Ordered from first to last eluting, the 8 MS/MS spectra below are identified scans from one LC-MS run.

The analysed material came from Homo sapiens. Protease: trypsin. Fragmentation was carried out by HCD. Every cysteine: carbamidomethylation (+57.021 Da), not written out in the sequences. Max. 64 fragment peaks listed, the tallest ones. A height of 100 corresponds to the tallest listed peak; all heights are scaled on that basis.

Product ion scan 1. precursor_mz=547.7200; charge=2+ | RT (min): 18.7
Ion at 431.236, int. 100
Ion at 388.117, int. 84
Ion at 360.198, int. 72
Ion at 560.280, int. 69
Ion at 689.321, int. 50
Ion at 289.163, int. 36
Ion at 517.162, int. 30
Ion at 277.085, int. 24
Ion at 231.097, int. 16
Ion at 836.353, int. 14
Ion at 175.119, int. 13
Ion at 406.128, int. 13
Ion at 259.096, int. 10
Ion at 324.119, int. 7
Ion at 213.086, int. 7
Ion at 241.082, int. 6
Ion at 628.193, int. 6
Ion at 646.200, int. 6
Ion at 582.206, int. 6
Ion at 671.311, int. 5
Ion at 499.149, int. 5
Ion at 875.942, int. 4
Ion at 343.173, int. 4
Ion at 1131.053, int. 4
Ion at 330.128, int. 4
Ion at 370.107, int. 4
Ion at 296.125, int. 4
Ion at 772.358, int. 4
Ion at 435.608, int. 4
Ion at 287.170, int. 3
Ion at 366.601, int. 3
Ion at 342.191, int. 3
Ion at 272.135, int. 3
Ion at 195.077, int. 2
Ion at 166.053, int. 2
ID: EEM(ox)EEAANR
Confidence in the match: strong, 90%
Identified fragments:
| m/z | ion |
|---|---|
| 431.24 | y(4) |
| 388.12 | b(3)-H2O |
| 360.20 | y(3) |
| 560.28 | y(5) |
| 689.32 | y(6) |
| 289.16 | y(2) |
| 517.16 | b(4)-H2O |
| 277.09 | internal EM(ox) |
| 231.10 | a(2) |
| 836.35 | y(7) |
| 175.12 | y(1) |
| 406.13 | b(3) |
| 259.10 | b(2) |
| 241.08 | b(2)-H2O |
| 646.20 | b(5)-H2O |
| 671.31 | y(6)-H2O |
| 343.17 | y(3)-NH3 |
| 330.13 | internal EEA |
| 772.36 | y(7)-CH4SO |
| 342.19 | y(3)-H2O |
| 272.14 | y(2)-NH3 |

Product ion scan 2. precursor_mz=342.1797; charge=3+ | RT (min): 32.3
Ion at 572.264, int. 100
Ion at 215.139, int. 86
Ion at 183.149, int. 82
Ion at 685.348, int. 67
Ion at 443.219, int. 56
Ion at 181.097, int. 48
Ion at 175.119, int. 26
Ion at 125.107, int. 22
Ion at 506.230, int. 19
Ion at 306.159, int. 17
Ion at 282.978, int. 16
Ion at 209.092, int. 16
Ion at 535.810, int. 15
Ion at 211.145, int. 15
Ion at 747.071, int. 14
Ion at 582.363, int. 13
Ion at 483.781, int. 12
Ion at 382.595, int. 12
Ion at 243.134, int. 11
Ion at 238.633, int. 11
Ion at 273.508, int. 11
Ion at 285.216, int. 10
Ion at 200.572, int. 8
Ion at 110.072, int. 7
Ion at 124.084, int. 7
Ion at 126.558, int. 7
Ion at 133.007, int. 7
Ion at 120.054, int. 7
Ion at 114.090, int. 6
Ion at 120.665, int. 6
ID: (ac)-LSPLEHMR
Confidence in the match: very strong, 99%
Identified fragments:
| m/z | ion |
|---|---|
| 572.26 | y(4) |
| 215.14 | a(2) |
| 183.15 | internal PL-CO |
| 685.35 | y(5) |
| 443.22 | y(3) |
| 175.12 | y(1) |
| 306.16 | y(2) |
| 211.15 | internal PL |
| 243.13 | b(2) |
| 110.07 | imm. H |

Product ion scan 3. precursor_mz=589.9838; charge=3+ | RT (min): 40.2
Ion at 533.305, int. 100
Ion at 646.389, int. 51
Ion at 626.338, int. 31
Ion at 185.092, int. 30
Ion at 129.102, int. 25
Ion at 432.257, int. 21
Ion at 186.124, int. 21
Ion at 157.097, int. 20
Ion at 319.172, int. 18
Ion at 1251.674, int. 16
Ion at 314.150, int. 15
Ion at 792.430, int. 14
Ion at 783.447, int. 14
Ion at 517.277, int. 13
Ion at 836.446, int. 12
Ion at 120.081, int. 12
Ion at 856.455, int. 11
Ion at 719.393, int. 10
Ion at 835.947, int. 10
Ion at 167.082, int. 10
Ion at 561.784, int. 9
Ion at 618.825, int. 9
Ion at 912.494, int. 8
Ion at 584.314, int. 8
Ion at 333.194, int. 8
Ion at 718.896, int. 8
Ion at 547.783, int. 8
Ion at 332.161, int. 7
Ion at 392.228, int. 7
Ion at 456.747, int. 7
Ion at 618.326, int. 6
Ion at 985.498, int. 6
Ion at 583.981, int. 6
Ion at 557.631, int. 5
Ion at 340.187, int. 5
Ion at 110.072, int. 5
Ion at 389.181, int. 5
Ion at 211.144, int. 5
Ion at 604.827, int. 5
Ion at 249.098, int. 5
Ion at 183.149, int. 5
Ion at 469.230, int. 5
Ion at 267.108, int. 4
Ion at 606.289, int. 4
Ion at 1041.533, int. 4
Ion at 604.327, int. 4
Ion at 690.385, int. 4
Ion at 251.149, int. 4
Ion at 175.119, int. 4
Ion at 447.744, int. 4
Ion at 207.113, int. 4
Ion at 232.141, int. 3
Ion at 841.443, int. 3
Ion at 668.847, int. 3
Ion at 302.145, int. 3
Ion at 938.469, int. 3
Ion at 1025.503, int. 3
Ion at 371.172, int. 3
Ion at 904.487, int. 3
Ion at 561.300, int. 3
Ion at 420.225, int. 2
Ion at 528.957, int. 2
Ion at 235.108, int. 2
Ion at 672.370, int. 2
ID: PSFGKPLEEHLTISGR
Confidence in the match: very strong, 99%
Identified fragments:
| m/z | ion |
|---|---|
| 533.31 | y(5) |
| 646.39 | y(6) |
| 626.34 | y(11)^2 |
| 185.09 | b(2) |
| 432.26 | y(4) |
| 186.12 | internal GK |
| 157.10 | a(2) |
| 319.17 | y(3) |
| 1251.67 | y(11) |
| 314.15 | b(3)-H2O |
| 792.43 | y(14)^2 |
| 783.45 | y(7) |
| 517.28 | b(5) |
| 836.45 | y(15)^2 isotope |
| 120.08 | imm. F |
| 856.46 | b(8) |
| 719.39 | y(13)^2 isotope |
| 835.95 | y(15)^2 |
| 167.08 | b(2)-H2O |
| 561.78 | b(10)^2 |
| 618.83 | b(11)^2 isotope |
| 912.49 | y(8) |
| 584.31 | parent-NH3^3 |
| 333.19 | internal FGK |
| 718.90 | y(13)^2 |
| 332.16 | b(3) |
| 392.23 | y(7)^2 |
| 456.75 | y(8)^2 |
| 618.33 | b(11)^2 |
| 985.50 | b(9) |
| 583.98 | parent-H2O^3 |
| 557.63 | y(15)^3 |
| 340.19 | internal PLE |
| 110.07 | imm. H |
| 389.18 | b(4) |
| 211.14 | internal PL |
| 249.10 | internal EH-H2O |
| 183.15 | internal PL-CO |
| 469.23 | internal PLEE |
| 267.11 | internal EH |
| 606.29 | internal PLEEH |
| 1041.53 | y(9) |
| 690.39 | y(12)^2 |
| 251.15 | internal HL |
| 175.12 | y(1) |
| 447.74 | y(8)-H2O^2 |
| 207.11 | internal SF-CO |
| 232.14 | y(2) |
| 668.85 | b(12)^2 |
| 302.15 | y(3)-NH3 |
| 371.17 | b(4)-H2O |
| 420.23 | internal SFGK |
| 235.11 | internal SF |

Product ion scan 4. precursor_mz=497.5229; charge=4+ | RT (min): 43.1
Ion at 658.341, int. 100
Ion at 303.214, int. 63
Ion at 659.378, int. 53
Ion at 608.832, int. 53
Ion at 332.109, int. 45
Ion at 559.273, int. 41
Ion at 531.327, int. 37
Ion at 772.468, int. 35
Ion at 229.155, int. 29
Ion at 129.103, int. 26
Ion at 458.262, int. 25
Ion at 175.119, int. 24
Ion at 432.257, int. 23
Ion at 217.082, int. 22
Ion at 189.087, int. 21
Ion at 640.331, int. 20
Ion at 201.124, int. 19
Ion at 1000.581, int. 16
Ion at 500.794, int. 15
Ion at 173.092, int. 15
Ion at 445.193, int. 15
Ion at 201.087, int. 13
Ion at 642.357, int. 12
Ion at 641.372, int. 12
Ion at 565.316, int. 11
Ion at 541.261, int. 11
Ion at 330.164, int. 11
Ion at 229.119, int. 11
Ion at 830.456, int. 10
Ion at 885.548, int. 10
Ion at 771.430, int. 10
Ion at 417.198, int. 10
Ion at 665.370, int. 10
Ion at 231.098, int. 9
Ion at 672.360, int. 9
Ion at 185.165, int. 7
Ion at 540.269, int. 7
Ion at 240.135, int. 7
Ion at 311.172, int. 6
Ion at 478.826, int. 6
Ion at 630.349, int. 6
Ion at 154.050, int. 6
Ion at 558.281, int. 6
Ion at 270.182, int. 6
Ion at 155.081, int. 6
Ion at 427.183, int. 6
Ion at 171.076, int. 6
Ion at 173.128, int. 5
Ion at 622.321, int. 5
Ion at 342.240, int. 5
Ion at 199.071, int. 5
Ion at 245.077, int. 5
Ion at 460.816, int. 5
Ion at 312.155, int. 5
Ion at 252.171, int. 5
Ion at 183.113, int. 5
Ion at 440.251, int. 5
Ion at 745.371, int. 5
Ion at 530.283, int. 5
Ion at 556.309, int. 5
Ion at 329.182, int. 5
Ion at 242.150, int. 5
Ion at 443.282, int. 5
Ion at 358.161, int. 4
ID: AEKTEVLSEDLLQVEKR
Confidence in the match: very strong, 99%
Identified fragments:
| m/z | ion |
|---|---|
| 658.34 | b(6) |
| 303.21 | y(2) |
| 659.38 | y(5) |
| 608.83 | y(10)^2 |
| 332.11 | internal SED |
| 559.27 | b(5) |
| 531.33 | y(4) |
| 772.47 | y(6) |
| 458.26 | internal KTEV |
| 175.12 | y(1) |
| 432.26 | y(3) |
| 217.08 | internal SE |
| 189.09 | internal SE-CO |
| 640.33 | b(6)-H2O |
| 201.12 | internal LS |
| 1000.58 | y(8) |
| 500.79 | y(8)^2 |
| 173.09 | a(2) |
| 445.19 | internal LSED |
| 201.09 | b(2) |
| 642.36 | y(5)-NH3 |
| 641.37 | y(5)-H2O |
| 565.32 | y(9)^2 |
| 541.26 | b(5)-H2O |
| 330.16 | internal TEV |
| 229.12 | internal EV |
| 885.55 | y(7) |
| 771.43 | b(7) |
| 665.37 | y(11)^2 |
| 231.10 | internal TE |
| 311.17 | b(3)-H2O |
| 630.35 | a(6) |
| 173.13 | internal LS-CO |
| 199.07 | internal SE-H2O |
| 245.08 | internal ED |
| 312.16 | b(3)-NH3 |
| 183.11 | internal LS-H2O |
| 556.31 | y(9)-H2O^2 |
| 329.18 | b(3) |
| 242.15 | internal LQ |
| 443.28 | y(7)^2 |
| 358.16 | internal EDL |

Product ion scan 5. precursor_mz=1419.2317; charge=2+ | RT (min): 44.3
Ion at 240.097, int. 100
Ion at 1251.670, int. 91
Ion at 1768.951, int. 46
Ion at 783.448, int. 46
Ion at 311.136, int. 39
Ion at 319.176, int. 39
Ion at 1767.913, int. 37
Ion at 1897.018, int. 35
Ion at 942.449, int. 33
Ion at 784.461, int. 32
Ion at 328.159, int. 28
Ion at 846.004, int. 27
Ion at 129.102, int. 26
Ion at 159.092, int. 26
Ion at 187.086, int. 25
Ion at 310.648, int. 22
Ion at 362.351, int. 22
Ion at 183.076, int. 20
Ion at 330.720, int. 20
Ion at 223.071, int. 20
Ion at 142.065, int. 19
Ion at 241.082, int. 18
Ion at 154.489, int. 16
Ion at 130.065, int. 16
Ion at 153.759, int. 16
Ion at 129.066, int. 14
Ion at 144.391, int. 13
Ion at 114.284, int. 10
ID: AQQEAWVEKPSFGKPLEEHLTISGR
Confidence in the match: strong, 90%
Identified fragments:
| m/z | ion |
|---|---|
| 1251.67 | y(11) |
| 783.45 | y(7) |
| 311.14 | b(3)-NH3 |
| 319.18 | y(3) |
| 1767.91 | y(16) |
| 942.45 | b(8) |
| 328.16 | b(3) |
| 159.09 | imm. W |
| 183.08 | b(2)-NH3 |

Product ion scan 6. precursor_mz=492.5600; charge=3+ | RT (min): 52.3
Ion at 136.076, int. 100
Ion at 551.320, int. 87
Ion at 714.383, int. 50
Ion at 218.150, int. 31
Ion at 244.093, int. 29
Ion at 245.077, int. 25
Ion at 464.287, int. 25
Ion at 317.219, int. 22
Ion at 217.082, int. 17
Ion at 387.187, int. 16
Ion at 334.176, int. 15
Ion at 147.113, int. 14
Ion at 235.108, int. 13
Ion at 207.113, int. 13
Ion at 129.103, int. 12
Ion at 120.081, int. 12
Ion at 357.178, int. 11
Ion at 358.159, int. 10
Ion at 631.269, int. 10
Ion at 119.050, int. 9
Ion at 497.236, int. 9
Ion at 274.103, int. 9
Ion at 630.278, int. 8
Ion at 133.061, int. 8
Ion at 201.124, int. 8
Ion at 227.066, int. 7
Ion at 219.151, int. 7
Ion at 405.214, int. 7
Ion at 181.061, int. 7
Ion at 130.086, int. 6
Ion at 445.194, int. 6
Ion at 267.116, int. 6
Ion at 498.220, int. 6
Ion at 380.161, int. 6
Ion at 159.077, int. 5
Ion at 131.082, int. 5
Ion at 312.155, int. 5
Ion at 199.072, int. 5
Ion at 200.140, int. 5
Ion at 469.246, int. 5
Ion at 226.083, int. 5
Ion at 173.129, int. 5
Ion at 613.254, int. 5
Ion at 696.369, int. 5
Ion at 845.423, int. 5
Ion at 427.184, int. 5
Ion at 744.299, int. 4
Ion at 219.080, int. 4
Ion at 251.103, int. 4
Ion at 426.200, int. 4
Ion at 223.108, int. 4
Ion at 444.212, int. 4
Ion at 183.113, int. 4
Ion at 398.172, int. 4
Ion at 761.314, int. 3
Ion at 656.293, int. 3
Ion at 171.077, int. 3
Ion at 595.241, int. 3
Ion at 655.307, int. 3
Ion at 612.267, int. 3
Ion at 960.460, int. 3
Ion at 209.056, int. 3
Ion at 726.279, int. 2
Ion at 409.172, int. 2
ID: DQLSADMYSFVAK with an M+1 precursor
Confidence in the match: strong, 85%
Lower-ranked matches: none of these (very weak, 15%)
Identified fragments:
| m/z | ion |
|---|---|
| 136.08 | imm. Y |
| 551.32 | y(5) |
| 714.38 | y(6) |
| 218.15 | y(2) |
| 244.09 | b(2) |
| 464.29 | y(4) |
| 317.22 | y(3) |
| 387.19 | internal LSAD |
| 334.18 | internal SFV |
| 147.11 | y(1) |
| 235.11 | internal SF |
| 207.11 | internal SF-CO |
| 129.10 | y(1)-H2O |
| 120.08 | imm. F |
| 357.18 | b(3) |
| 497.24 | b(5)-H2O |
| 274.10 | internal SAD |
| 630.28 | b(6) |
| 201.12 | y(2)-NH3 |
| 227.07 | b(2)-NH3 |
| 405.21 | internal SFVA |
| 130.09 | y(1)-NH3 |
| 498.22 | b(5)-NH3 |
| 380.16 | internal YSF-H2O |
| 159.08 | internal SA |
| 131.08 | internal SA-CO |
| 200.14 | y(2)-H2O |
| 226.08 | b(2)-H2O |
| 696.37 | y(6)-H2O |
| 845.42 | y(7) |
| 427.18 | b(4)-NH3 |
| 251.10 | internal YS |
| 426.20 | b(4)-H2O |
| 223.11 | internal YS-CO |
| 444.21 | b(4) |
| 398.17 | internal YSF |
| 761.31 | b(7) |
| 612.27 | b(6)-H2O |
| 960.46 | y(8) |

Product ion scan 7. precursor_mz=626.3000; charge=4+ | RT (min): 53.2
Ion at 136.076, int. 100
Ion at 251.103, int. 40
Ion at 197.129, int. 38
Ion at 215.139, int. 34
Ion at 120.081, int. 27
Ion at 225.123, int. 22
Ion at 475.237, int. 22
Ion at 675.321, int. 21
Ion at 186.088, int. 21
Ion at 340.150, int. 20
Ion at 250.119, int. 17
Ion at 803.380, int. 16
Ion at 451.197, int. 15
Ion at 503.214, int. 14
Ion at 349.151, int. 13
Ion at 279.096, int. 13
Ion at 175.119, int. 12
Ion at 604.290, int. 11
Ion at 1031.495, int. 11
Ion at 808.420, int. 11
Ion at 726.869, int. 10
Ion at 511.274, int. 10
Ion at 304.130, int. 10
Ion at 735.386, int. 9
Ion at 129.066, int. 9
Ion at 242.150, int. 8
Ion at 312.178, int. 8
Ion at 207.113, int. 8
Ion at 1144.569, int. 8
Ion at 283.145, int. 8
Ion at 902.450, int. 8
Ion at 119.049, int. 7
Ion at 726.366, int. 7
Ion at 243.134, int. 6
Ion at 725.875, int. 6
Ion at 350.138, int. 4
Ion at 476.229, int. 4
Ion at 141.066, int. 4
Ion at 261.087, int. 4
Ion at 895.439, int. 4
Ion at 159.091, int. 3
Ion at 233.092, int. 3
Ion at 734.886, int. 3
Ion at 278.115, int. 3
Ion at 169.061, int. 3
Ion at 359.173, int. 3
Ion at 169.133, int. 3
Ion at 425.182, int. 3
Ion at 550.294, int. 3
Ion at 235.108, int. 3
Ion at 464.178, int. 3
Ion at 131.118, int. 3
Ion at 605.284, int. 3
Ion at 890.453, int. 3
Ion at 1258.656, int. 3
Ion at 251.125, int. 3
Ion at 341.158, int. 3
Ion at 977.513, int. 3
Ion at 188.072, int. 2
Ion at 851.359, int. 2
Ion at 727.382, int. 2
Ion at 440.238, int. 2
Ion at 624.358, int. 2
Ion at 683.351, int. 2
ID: EIDYANYFQTLIEVQAEYHR
Confidence in the match: strong, 90%
Identified fragments:
| m/z | ion |
|---|---|
| 136.08 | imm. Y |
| 251.10 | internal DY-CO |
| 215.14 | a(2) |
| 120.08 | imm. F |
| 225.12 | b(2)-H2O |
| 475.24 | y(3) |
| 675.32 | y(5) |
| 186.09 | internal AN |
| 340.15 | b(3)-H2O |
| 250.12 | internal NY-CO |
| 803.38 | y(6) |
| 503.21 | b(4)-H2O |
| 349.15 | internal YAN |
| 279.10 | internal DY |
| 175.12 | y(1) |
| 604.29 | y(4) |
| 1031.50 | y(8) |
| 808.42 | y(13)-H2O^2 |
| 312.18 | y(2) |
| 207.11 | internal YA-CO |
| 1144.57 | y(9) |
| 902.45 | y(7) |
| 243.13 | b(2) |
| 350.14 | internal DYA |
| 734.89 | y(12)-H2O^2 |
| 278.12 | internal NY |
| 425.18 | internal NYF |
| 235.11 | internal YA |
| 464.18 | internal DYAN |
| 851.36 | b(7)-H2O |

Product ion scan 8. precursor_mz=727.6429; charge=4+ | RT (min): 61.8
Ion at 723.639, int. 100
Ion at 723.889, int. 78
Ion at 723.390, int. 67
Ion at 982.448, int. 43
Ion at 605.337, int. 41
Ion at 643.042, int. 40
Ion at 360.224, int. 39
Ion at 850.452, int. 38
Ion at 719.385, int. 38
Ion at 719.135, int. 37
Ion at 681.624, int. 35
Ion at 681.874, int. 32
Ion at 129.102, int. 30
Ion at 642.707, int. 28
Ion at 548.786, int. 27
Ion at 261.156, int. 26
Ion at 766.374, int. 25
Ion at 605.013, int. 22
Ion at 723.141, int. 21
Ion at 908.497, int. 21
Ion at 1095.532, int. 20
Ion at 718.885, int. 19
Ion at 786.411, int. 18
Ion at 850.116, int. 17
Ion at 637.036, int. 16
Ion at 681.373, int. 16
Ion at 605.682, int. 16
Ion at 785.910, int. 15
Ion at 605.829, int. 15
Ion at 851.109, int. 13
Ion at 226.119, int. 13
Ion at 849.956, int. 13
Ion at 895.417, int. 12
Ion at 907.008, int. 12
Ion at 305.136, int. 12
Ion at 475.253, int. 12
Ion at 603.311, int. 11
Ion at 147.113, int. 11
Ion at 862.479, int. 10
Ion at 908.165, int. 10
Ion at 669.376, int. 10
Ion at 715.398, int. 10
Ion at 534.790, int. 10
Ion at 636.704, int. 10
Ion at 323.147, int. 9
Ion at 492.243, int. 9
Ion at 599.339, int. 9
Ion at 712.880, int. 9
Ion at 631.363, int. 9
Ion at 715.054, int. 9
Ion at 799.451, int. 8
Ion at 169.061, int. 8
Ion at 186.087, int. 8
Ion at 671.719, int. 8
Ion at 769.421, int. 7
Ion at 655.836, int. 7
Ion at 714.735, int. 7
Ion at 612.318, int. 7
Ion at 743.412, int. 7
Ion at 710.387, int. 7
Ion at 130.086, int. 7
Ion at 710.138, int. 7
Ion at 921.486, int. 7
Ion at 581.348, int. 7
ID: ANHNNIRYLIKFLSKLSEYQDVNK
Confidence in the match: very strong, 99%
Identified fragments:
| m/z | ion |
|---|---|
| 723.64 | parent-NH3^4 isotope |
| 723.89 | parent-NH3^4 2nd isotope |
| 723.39 | parent-NH3^4 |
| 982.45 | y(8) |
| 643.04 | b(16)^3 isotope |
| 360.22 | y(3) |
| 850.45 | b(21)^3 isotope |
| 681.62 | y(22)^4 isotope |
| 681.87 | y(22)^4 2nd isotope |
| 129.10 | y(1)-H2O |
| 642.71 | b(16)^3 |
| 548.79 | b(9)^2 |
| 261.16 | y(2) |
| 766.37 | y(6) |
| 605.01 | b(15)^3 |
| 723.14 | parent-H2O^4 |
| 908.50 | y(22)^3 isotope |
| 1095.53 | y(9) |
| 786.41 | y(13)^2 isotope |
| 850.12 | b(21)^3 |
| 681.37 | y(22)^4 |
| 785.91 | y(13)^2 |
| 849.96 | y(14)^2 |
| 895.42 | y(7) |
| 907.01 | b(15)^2 |
| 305.14 | b(3)-H2O |
| 475.25 | y(4) |
| 603.31 | y(5) |
| 147.11 | y(1) |
| 862.48 | y(21)^3 |
| 908.17 | y(22)^3 |
| 669.38 | b(11)^2 |
| 323.15 | b(3) |
| 492.24 | b(8)^2 |
| 799.45 | b(13)^2 |
| 169.06 | b(2)-NH3 |
| 186.09 | b(2) |
| 671.72 | b(17)^3 |
| 655.84 | y(11)^2 |
| 714.74 | b(18)^3 |
| 612.32 | y(10)^2 |
| 130.09 | y(1)-NH3 |